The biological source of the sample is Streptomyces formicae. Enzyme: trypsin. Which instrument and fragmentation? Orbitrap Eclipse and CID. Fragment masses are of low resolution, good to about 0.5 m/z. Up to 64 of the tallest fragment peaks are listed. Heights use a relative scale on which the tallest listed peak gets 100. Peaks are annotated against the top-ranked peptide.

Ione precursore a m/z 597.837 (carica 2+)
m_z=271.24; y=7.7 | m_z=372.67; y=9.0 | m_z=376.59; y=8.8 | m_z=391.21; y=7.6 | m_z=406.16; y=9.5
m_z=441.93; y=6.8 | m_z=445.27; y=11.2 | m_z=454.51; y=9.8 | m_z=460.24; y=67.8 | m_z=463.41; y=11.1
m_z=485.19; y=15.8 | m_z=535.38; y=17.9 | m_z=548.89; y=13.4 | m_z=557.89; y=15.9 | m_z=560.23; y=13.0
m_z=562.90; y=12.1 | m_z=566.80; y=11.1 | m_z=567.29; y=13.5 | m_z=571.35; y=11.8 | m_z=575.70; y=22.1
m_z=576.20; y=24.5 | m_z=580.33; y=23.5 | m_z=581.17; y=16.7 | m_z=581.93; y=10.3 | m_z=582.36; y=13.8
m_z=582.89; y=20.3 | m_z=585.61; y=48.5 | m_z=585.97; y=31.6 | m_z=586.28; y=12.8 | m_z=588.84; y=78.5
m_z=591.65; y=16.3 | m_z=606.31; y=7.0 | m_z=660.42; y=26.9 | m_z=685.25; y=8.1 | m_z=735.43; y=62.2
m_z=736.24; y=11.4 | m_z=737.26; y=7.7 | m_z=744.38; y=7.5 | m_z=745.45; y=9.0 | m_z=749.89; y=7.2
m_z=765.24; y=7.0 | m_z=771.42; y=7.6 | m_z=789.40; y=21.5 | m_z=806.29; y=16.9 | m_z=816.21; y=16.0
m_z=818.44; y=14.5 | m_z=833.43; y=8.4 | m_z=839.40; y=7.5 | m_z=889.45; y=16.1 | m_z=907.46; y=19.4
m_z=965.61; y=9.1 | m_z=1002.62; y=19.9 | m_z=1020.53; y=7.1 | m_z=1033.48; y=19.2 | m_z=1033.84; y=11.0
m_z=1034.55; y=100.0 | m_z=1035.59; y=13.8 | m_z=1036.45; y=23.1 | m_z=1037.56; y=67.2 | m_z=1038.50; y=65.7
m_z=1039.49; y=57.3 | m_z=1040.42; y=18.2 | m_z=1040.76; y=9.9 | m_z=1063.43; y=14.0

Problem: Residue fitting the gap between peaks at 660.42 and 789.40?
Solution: Difference 128.98, in line with glutamate (E) (residue mass 129.04).

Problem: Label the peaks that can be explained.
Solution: 460.24 = y4; 660.42 = y6; 789.40 = y7; 406.16 = b1; 535.38 = b2; 606.31 = b3; 735.43 = b4; 806.29 = b5; 907.46 = b6; 1020.53 = b7; 271.24 = y2-NH3; 571.35 = y5-H2O; 771.42 = y7-H2O; 889.45 = b6-H2O; 1002.62 = b7-H2O; 588.84 = precursor-H2O^2+; 736.24 = b4 iso1

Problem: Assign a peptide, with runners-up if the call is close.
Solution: [TMTpro]-TEAEATLR (prob. 99%)

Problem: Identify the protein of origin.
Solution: Putative M protein (KY5_5515c, A0A291QGF4), residues 184 to 191.

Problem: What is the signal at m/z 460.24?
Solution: Assignment for m/z 460.24: y4, i.e. the last 4 residues (ATLR), charge 1+.

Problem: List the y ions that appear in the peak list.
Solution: y4, y6 and y7.

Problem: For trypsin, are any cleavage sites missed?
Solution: No.